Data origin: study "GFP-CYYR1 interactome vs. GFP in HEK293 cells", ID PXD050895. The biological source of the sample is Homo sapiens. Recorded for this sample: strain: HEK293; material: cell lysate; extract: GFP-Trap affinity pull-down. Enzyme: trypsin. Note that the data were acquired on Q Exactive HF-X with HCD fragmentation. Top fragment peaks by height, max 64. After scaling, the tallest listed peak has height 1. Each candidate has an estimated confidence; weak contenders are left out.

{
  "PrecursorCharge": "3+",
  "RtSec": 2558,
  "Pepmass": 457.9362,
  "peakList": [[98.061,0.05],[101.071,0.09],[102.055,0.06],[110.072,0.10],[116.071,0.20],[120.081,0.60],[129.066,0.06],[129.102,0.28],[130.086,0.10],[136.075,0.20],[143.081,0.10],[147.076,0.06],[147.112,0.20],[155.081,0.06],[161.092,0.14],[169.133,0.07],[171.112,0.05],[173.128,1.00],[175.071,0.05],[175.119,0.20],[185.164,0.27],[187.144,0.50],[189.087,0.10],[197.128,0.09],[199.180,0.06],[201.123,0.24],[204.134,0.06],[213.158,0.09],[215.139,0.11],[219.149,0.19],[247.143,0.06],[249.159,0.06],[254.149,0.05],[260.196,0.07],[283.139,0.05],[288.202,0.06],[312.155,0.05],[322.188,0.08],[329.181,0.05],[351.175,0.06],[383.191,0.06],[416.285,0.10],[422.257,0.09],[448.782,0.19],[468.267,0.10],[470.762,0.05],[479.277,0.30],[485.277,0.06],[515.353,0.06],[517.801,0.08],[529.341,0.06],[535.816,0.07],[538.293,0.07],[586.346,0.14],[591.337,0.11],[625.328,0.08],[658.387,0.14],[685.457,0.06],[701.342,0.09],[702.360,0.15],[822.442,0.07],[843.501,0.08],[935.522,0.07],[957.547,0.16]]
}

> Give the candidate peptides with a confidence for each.
1) SLTINGKEQLLR, 0.99

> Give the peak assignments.
101.071 imm. Q; 102.055 imm. E; 173.128 a2; 175.119 y1; 201.123 b2; 288.202 y2; 329.181 internal-TIN; 422.257 y7^2; 470.762 y8-NH3^2; 479.277 y8^2; 529.341 y4; 535.816 y9^2; 586.346 y10^2; 658.387 y5; 843.501 y7; 957.547 y8

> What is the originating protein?
Isoform B of DnaJ homolog subfamily B member 6 (DNAJB6, O75190-2), residues 226 to 237.

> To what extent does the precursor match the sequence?
From the calculated m/z, 457.9367, an error of -1.0 ppm follows.